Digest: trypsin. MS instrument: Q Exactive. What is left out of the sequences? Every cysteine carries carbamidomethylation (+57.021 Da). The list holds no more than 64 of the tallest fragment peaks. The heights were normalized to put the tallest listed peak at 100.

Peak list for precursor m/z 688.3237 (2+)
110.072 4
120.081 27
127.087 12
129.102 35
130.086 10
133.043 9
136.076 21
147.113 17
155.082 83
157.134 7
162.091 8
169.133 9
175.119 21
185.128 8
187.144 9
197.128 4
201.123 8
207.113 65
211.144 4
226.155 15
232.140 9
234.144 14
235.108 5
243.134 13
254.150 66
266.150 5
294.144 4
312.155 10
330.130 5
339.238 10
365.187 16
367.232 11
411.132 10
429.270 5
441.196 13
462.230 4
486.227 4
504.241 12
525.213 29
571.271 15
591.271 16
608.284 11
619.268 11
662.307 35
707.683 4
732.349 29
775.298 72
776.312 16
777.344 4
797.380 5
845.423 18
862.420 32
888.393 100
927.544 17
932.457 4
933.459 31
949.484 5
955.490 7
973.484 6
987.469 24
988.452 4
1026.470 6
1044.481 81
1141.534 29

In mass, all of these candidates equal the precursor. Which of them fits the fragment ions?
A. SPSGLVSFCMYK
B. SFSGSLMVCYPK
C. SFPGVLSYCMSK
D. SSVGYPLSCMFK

Best fit: C

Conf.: 99%
Fragment ions: imm F = 120.081; internal PG-CO = 127.087; y1-H2O = 129.102; y1-NH3 = 130.086; imm C(cam) = 133.043; imm Y = 136.076; y1 = 147.113; internal PG = 155.082; internal LS = 201.123; a2 = 207.113; y2 = 234.144; b2 = 235.108; internal PGV = 254.150; y3 = 365.187; internal PGVL = 367.232; internal SYC = 411.132; y4 = 525.213; y10 2+ = 571.271; y7 = 888.393; y8 = 987.469; y9-H2O = 1026.470; y9 = 1044.481; y10 = 1141.534